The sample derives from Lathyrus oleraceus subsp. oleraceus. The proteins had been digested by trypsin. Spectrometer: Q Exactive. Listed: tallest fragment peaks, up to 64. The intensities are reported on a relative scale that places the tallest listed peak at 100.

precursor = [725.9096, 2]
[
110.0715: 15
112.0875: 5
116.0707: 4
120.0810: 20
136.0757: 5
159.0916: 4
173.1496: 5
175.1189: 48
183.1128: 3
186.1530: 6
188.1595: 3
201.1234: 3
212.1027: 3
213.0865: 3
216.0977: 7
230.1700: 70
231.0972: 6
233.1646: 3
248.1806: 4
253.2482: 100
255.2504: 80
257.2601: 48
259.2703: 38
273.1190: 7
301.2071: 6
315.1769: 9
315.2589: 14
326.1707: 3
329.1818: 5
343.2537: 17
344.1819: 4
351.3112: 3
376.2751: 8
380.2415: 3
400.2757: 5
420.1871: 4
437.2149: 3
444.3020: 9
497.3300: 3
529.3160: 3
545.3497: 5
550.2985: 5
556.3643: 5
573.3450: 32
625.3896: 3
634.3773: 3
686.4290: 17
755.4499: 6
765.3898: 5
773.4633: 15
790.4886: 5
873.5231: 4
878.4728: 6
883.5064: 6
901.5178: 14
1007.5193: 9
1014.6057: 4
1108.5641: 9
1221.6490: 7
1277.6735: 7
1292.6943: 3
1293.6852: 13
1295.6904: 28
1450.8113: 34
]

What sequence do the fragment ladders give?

For the precursor at m/z 725.9096 in charge state 2+, the neutral mass is 1449.805 Da.

The y-ion series, read from the C-terminus, with a start of 19.018 (water plus a proton):
y1 175.1189: +156.1011 = R
y3 437.2149: +262.0960 = maybe D + F, or M + M; order not shown
y4 550.2985: +113.0836 = L/I
y6 765.3898: +215.0913 = maybe N + T, or Q + S; order not shown
y7 878.4728: +113.0830 = L/I
y8 1007.5193: +129.0465 = E
y9 1108.5641: +101.0448 = T
From the final y ion to the full peptide (MH+): 342.25 = L/I with the terminal +229.16

From the N-terminus, the b series, with one proton (1.007) as its origin:
b1 343.2537: +342.2464 = L/I with the terminal +229.16
b2 444.3020: +101.0483 = T
b3 573.3450: +129.0430 = E
b4 686.4290: +113.0840 = L/I
b5 773.4633: +87.0343 = S
b6 901.5178: +128.0545 = Q
b7 1014.6057: +113.0879 = L/I
From the end of the b ladder to the whole peptide (MH+, less water): 418.20 = an unresolved gap

From these steps alone: [+229.1629]-LTELSQL<gap 262.0960>R. L is written for L/I.

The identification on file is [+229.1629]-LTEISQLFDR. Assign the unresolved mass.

- FD: calculated 262.095, observed 262.0960
The peptide's calculated mass is 1449.803 Da.

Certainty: firm
What each peak is: 175.1189 y1, 437.2149 y3, 550.2985 y4, 765.3898 y6, 878.4728 y7, 1007.5193 y8, 1108.5641 y9, 343.2537 b1, 444.3020 b2, 573.3450 b3, 686.4290 b4, 773.4633 b5, 901.5178 b6, 1014.6057 b7, 273.1190 y2-NH3, 420.1871 y3-NH3, 755.4499 b5-H2O, 883.5064 b6-H2O, 315.2589 a1, 545.3497 a3, 873.5231 a6, 1450.8113 prec, 326.1707 int. TEI-H2O, 329.1818 int. ISQ, 344.1819 int. TEI, 112.0875 R-NH3 immonium, 120.0810 F immonium, 230.1700 whole tag